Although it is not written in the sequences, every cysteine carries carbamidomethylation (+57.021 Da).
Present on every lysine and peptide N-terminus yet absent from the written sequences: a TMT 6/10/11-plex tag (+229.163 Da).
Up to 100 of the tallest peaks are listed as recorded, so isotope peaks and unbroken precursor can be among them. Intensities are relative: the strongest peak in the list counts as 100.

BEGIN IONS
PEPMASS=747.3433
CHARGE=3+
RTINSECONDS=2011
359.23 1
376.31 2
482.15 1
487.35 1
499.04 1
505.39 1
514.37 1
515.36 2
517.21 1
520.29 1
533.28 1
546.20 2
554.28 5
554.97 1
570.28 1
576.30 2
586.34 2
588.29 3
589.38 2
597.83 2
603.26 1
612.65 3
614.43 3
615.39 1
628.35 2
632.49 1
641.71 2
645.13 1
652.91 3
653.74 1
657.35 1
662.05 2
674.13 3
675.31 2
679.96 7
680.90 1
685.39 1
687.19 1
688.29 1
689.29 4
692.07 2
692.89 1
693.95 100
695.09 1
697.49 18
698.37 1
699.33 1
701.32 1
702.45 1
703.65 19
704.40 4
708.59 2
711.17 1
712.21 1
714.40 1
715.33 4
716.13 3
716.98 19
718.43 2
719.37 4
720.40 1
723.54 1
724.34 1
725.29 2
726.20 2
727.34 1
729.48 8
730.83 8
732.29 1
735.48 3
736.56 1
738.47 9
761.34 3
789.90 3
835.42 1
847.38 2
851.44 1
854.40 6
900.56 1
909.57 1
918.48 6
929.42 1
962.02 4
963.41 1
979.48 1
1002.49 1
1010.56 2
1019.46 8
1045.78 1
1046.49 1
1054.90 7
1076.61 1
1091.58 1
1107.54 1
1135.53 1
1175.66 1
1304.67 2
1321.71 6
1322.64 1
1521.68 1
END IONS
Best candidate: M(+15.99)QAQM(+15.99)QQSQAQGEQSDAL
How sure: good, 90%
Formula: C85[13C]4H147N26[15N]O36S2
Cleavages seen: 7 of 17
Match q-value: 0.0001
From protein: Septin-1 (SEPTIN1, Q8WYJ6)
Order taken from the database: M1-A10, Q14-S15
Interpreted peaks: b10++ at 697.49, b16++ at 1019.46, b17++ at 1054.90, b13++ at 854.40, y7 at 719.37, b15++ at 962.02, b11++ at 761.34, b9-H2O++ at 652.91, b12++ at 789.90, y8 at 847.38, b9-H2O at 1304.67, y7 M+1 at 720.40

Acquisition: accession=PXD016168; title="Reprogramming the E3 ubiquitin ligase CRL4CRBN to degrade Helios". The sample derives from Homo sapiens. Sample details: run type: fraction series; strain: Jurkat; material: cells; health: T-cell acute lymphoblastic leukemia cell line; time: 4 hours; tmt channels: vehicle (DMSO) x3, ALV1 1 µM, ALV2 1 µM; fraction: 10. Protease used: trypsin. Instrument = Orbitrap Fusion Lumos; fragmentation = CID. Low-resolution MS/MS; allow 0.5 m/z on fragment masses.